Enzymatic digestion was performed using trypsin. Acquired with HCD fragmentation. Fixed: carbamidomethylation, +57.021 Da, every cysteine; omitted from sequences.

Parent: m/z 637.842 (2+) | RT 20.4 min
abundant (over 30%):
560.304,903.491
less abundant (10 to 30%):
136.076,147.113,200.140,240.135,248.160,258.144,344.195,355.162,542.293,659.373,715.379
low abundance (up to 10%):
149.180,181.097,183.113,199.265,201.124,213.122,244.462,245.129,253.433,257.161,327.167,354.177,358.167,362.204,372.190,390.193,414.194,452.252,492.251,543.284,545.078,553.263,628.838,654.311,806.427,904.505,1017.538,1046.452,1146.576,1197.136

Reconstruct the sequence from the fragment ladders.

The precursor at m/z 637.842, charge 2+, has a neutral mass of 1273.669 Da.

y ions in order from the C-terminus, measured from water plus a proton (19.018):
y1 147.113: +128.095 = K
y2 248.160: +101.047 = T
y3 362.204: +114.044 = N
y5 560.304: +198.100 = a gap that fits P + T (order open)
y6 659.373: +99.069 = V
y7 806.427: +147.054 = F
y8 903.491: +97.064 = P
y9 1017.538: +114.047 = N
y10 1146.576: +129.038 = E
Step from the last y ion to MH+: 128.10 = K

b ladder from the N-terminus, baseline proton = 1.007:
b2 258.144: +257.137 = a gap that fits E + K, or R + T (order open)
b3 372.190: +114.046 = N
b ion 715.379: +343.189 = an unresolved gap

Sequence with mass gaps: KENPFV{198.100}NTK.

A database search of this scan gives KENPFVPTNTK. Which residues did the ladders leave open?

The gap of 198.100 is PT, calculated 198.100.
Whole peptide: calculated 1273.667 Da, measured 1273.669.

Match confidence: 0.99
Fragment annotation: y5 560.30, y8 903.49, b2-H2O 240.14, b6 715.38, b3-NH3 355.16, y1 147.11, a3 344.20, y6 659.37, y2 248.16, b2 258.14, y5-H2O 542.29, y3 362.20, b3 372.19, y9 1017.54, y7 806.43, y10 1146.58, int. PF 245.13, b3-H2O 354.18, prec-H2O^2 628.84, y5-NH3 543.28, y8^2 452.25